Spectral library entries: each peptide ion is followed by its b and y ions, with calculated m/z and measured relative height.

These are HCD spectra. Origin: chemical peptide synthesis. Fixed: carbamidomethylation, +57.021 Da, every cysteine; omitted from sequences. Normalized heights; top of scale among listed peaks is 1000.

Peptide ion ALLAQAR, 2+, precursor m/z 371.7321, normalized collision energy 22
#1 mz:175.119 | h:17 | assignment:y1
#2 mz:185.128 | h:414 | assignment:b2
#3 mz:223.130 | h:2 | assignment:y4++
#4 mz:246.156 | h:26 | assignment:y2
#5 mz:279.672 | h:163 | assignment:y5++
#6 mz:298.213 | h:66 | assignment:b3
#7 mz:336.214 | h:38 | assignment:y6++
#8 mz:369.250 | h:11 | assignment:b4
#9 mz:374.215 | h:149 | assignment:y3
#10 mz:445.252 | h:517 | assignment:y4
#11 mz:497.308 | h:1 | assignment:b5
#12 mz:558.336 | h:1000 | assignment:y5
#13 mz:671.420 | h:16 | assignment:y6

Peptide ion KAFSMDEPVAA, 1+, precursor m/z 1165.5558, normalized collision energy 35
#1 mz:161.092 | h:43 | assignment:y2
#2 mz:200.139 | h:102 | assignment:b2
#3 mz:260.160 | h:37 | assignment:y3
#4 mz:347.208 | h:296 | assignment:b3
#5 mz:357.213 | h:510 | assignment:y4
#6 mz:434.240 | h:172 | assignment:b4
#7 mz:565.280 | h:476 | assignment:b5
#8 mz:680.307 | h:933 | assignment:b6
#9 mz:809.350 | h:1000 | assignment:b7
#10 mz:819.355 | h:21 | assignment:y8
#11 mz:906.403 | h:138 | assignment:b8
#12 mz:1005.471 | h:270 | assignment:b9
#13 mz:1076.508 | h:175 | assignment:b10

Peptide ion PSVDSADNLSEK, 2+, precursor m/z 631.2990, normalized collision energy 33
#1 mz:147.113 | h:202 | assignment:y1
#2 mz:185.092 | h:1000 | assignment:b2
#3 mz:276.155 | h:101 | assignment:y2
#4 mz:284.160 | h:154 | assignment:b3
#5 mz:363.187 | h:343 | assignment:y3
#6 mz:399.187 | h:358 | assignment:b4
#7 mz:476.271 | h:117 | assignment:y4
#8 mz:486.219 | h:65 | assignment:b5
#9 mz:539.257 | h:43 | assignment:y10++
#10 mz:557.257 | h:26 | assignment:b6
#11 mz:590.314 | h:246 | assignment:y5
#12 mz:672.284 | h:75 | assignment:b7
#13 mz:705.341 | h:180 | assignment:y6
#14 mz:776.378 | h:227 | assignment:y7
#15 mz:786.326 | h:60 | assignment:b8
#16 mz:863.411 | h:555 | assignment:y8
#17 mz:899.411 | h:44 | assignment:b9
#18 mz:978.437 | h:928 | assignment:y9
#19 mz:1077.506 | h:582 | assignment:y10
#20 mz:1164.538 | h:721 | assignment:y11

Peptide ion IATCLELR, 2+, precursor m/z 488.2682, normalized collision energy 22
#1 mz:175.119 | h:49 | assignment:y1
#2 mz:185.128 | h:666 | assignment:b2
#3 mz:286.176 | h:113 | assignment:b3
#4 mz:288.203 | h:122 | assignment:y2
#5 mz:345.684 | h:48 | assignment:y5++
#6 mz:396.208 | h:878 | assignment:y6++
#7 mz:417.246 | h:128 | assignment:y3
#8 mz:431.726 | h:98 | assignment:y7++
#9 mz:446.207 | h:37 | assignment:b4
#10 mz:530.330 | h:228 | assignment:y4
#11 mz:559.291 | h:16 | assignment:b5
#12 mz:688.333 | h:24 | assignment:b6
#13 mz:690.360 | h:271 | assignment:y5
#14 mz:791.408 | h:1000 | assignment:y6
#15 mz:801.417 | h:10 | assignment:b7
#16 mz:862.445 | h:364 | assignment:y7

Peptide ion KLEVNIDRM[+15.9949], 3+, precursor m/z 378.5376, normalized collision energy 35
#1 mz:166.053 | h:119 | assignment:y1
#2 mz:242.186 | h:206 | assignment:b2
#3 mz:275.636 | h:37 | assignment:y4++
#4 mz:322.154 | h:461 | assignment:y2
#5 mz:371.229 | h:484 | assignment:b3
#6 mz:437.181 | h:1000 | assignment:y3
#7 mz:470.297 | h:268 | assignment:b4
#8 mz:550.265 | h:210 | assignment:y4
#9 mz:584.340 | h:92 | assignment:b5
#10 mz:664.308 | h:26 | assignment:y5

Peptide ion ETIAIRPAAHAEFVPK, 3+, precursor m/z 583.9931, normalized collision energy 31
#1 mz:147.113 | h:105 | assignment:y1
#2 mz:231.098 | h:143 | assignment:b2
#3 mz:244.166 | h:1000 | assignment:y2
#4 mz:343.234 | h:39 | assignment:y3
#5 mz:344.182 | h:24 | assignment:b3
#6 mz:414.224 | h:99 | assignment:y7++
#7 mz:415.219 | h:17 | assignment:b4
#8 mz:449.743 | h:13 | assignment:y8++
#9 mz:462.269 | h:2 | assignment:b9++
#10 mz:490.302 | h:31 | assignment:y4
#11 mz:530.799 | h:82 | assignment:b10++
#12 mz:533.788 | h:26 | assignment:y10++
#13 mz:566.317 | h:109 | assignment:b11++
#14 mz:611.838 | h:74 | assignment:y11++
#15 mz:619.345 | h:51 | assignment:y5
#16 mz:630.838 | h:259 | assignment:b12++
#17 mz:668.380 | h:129 | assignment:y12++
#18 mz:684.404 | h:13 | assignment:b6
#19 mz:690.382 | h:159 | assignment:y6
#20 mz:703.899 | h:369 | assignment:y13++
#21 mz:704.373 | h:349 | assignment:b13++
#22 mz:753.907 | h:48 | assignment:b14++
#23 mz:760.441 | h:218 | assignment:y14++
#24 mz:802.433 | h:6 | assignment:b15++
#25 mz:810.965 | h:38 | assignment:y15++
#26 mz:827.441 | h:16 | assignment:y7
#27 mz:852.494 | h:8 | assignment:b8
#28 mz:898.478 | h:6 | assignment:y8
#29 mz:923.531 | h:73 | assignment:b9
#30 mz:1060.590 | h:10 | assignment:b10
#31 mz:1066.568 | h:15 | assignment:y10
#32 mz:1131.627 | h:3 | assignment:b11
#33 mz:1260.670 | h:2 | assignment:b12

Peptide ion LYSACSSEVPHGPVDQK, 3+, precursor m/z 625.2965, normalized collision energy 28
#1 mz:147.113 | h:205 | assignment:y1
#2 mz:275.171 | h:177 | assignment:y2
#3 mz:277.155 | h:358 | assignment:b2
#4 mz:364.187 | h:72 | assignment:b3
#5 mz:435.224 | h:44 | assignment:b4
#6 mz:439.230 | h:68 | assignment:y8++
#7 mz:553.285 | h:66 | assignment:y10++
#8 mz:640.318 | h:129 | assignment:y12++
#9 mz:643.341 | h:105 | assignment:y6
#10 mz:720.333 | h:297 | assignment:y13++
#11 mz:755.851 | h:217 | assignment:y14++
#12 mz:799.367 | h:1000 | assignment:y15++
#13 mz:800.359 | h:350 | assignment:b15++
#14 mz:877.453 | h:357 | assignment:y8
#15 mz:880.899 | h:178 | assignment:y16++
#16 mz:1192.596 | h:56 | assignment:y11
#17 mz:1279.628 | h:61 | assignment:y12

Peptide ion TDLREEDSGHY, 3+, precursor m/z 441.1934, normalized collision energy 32
#1 mz:182.081 | h:122 | assignment:y1
#2 mz:217.082 | h:261 | assignment:b2
#3 mz:232.100 | h:9 | assignment:y4++
#4 mz:243.637 | h:16 | assignment:b4++
#5 mz:289.614 | h:5 | assignment:y5++
#6 mz:308.158 | h:6 | assignment:b5++
#7 mz:319.140 | h:373 | assignment:y2
#8 mz:330.166 | h:4 | assignment:b3
#9 mz:376.162 | h:107 | assignment:y3
#10 mz:430.193 | h:5 | assignment:b7++
#11 mz:463.194 | h:326 | assignment:y4
#12 mz:486.267 | h:39 | assignment:b4
#13 mz:496.707 | h:165 | assignment:y8++
#14 mz:502.220 | h:9 | assignment:b9++
#15 mz:553.249 | h:1000 | assignment:y9++
#16 mz:578.221 | h:122 | assignment:y5
#17 mz:610.763 | h:699 | assignment:y10++
#18 mz:615.310 | h:51 | assignment:b5
#19 mz:707.263 | h:25 | assignment:y6
#20 mz:744.352 | h:8 | assignment:b6
#21 mz:836.306 | h:36 | assignment:y7
#22 mz:859.379 | h:15 | assignment:b7
#23 mz:992.407 | h:5 | assignment:y8
#24 mz:1003.433 | h:27 | assignment:b9

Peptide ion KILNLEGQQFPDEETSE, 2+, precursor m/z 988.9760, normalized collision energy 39
#1 mz:148.060 | h:739 | assignment:y1
#2 mz:235.092 | h:1000 | assignment:y2
#3 mz:242.186 | h:161 | assignment:b2
#4 mz:336.140 | h:124 | assignment:y3
#5 mz:355.270 | h:262 | assignment:b3
#6 mz:469.313 | h:91 | assignment:b4
#7 mz:582.397 | h:238 | assignment:b5
#8 mz:711.440 | h:298 | assignment:b6
#9 mz:768.461 | h:138 | assignment:b7
#10 mz:806.305 | h:311 | assignment:y7
#11 mz:896.520 | h:308 | assignment:b8
#12 mz:1024.579 | h:224 | assignment:b9
#13 mz:1171.647 | h:112 | assignment:b10

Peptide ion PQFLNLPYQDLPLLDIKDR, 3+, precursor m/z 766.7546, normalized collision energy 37
#1 mz:175.119 | h:237 | assignment:y1
#2 mz:226.119 | h:365 | assignment:b2
#3 mz:290.146 | h:44 | assignment:y2
#4 mz:373.187 | h:256 | assignment:b3
#5 mz:380.222 | h:25 | assignment:y6++
#6 mz:418.241 | h:62 | assignment:y3
#7 mz:436.764 | h:26 | assignment:y7++
#8 mz:485.290 | h:148 | assignment:y8++
#9 mz:486.271 | h:121 | assignment:b4
#10 mz:531.325 | h:364 | assignment:y4
#11 mz:541.832 | h:20 | assignment:y9++
#12 mz:600.314 | h:226 | assignment:b5
#13 mz:646.352 | h:219 | assignment:y5
#14 mz:713.398 | h:435 | assignment:b6
#15 mz:744.906 | h:13 | assignment:y12++
#16 mz:759.436 | h:282 | assignment:y6
#17 mz:793.433 | h:28 | assignment:y13++
#18 mz:810.451 | h:25 | assignment:b7
#19 mz:872.520 | h:169 | assignment:y7
#20 mz:969.573 | h:1000 | assignment:y8
#21 mz:973.514 | h:20 | assignment:b8
#22 mz:1082.657 | h:133 | assignment:y9
#23 mz:1197.684 | h:133 | assignment:y10
#24 mz:1216.600 | h:58 | assignment:b10
#25 mz:1325.742 | h:50 | assignment:y11
#26 mz:1488.806 | h:34 | assignment:y12
#27 mz:1585.858 | h:55 | assignment:y13

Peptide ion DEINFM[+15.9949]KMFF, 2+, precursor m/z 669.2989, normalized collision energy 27
#1 mz:166.086 | h:1000 | assignment:y1
#2 mz:245.077 | h:584 | assignment:b2
#3 mz:313.155 | h:547 | assignment:y2
#4 mz:358.161 | h:141 | assignment:b3
#5 mz:447.705 | h:237 | assignment:b7++
#6 mz:719.326 | h:84 | assignment:y5
#7 mz:866.394 | h:123 | assignment:y6
#8 mz:894.403 | h:85 | assignment:b7
#9 mz:980.437 | h:304 | assignment:y7
#10 mz:1025.443 | h:395 | assignment:b8
#11 mz:1172.511 | h:146 | assignment:b9

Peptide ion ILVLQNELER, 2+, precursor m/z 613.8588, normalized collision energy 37
#1 mz:175.119 | h:223 | assignment:y1
#2 mz:227.175 | h:1000 | assignment:b2
#3 mz:304.162 | h:62 | assignment:y2
#4 mz:326.244 | h:165 | assignment:b3
#5 mz:330.669 | h:1 | assignment:y5++
#6 mz:394.698 | h:9 | assignment:y6++
#7 mz:417.246 | h:122 | assignment:y3
#8 mz:451.241 | h:12 | assignment:y7++
#9 mz:500.775 | h:1 | assignment:y8++
#10 mz:546.288 | h:67 | assignment:y4
#11 mz:660.331 | h:292 | assignment:y5
#12 mz:788.390 | h:406 | assignment:y6
#13 mz:901.474 | h:711 | assignment:y7
#14 mz:1000.542 | h:631 | assignment:y8
#15 mz:1113.626 | h:102 | assignment:y9

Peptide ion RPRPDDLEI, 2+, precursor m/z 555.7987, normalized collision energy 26
#1 mz:132.102 | h:46 | assignment:y1
#2 mz:254.161 | h:128 | assignment:b2
#3 mz:311.675 | h:684 | assignment:b5++
#4 mz:369.188 | h:1000 | assignment:b6++
#5 mz:410.262 | h:66 | assignment:b3
#6 mz:425.730 | h:110 | assignment:b7++
#7 mz:490.251 | h:571 | assignment:b8++
#8 mz:622.342 | h:35 | assignment:b5
#9 mz:701.335 | h:48 | assignment:y6
#10 mz:857.436 | h:147 | assignment:y7
#11 mz:954.489 | h:96 | assignment:y8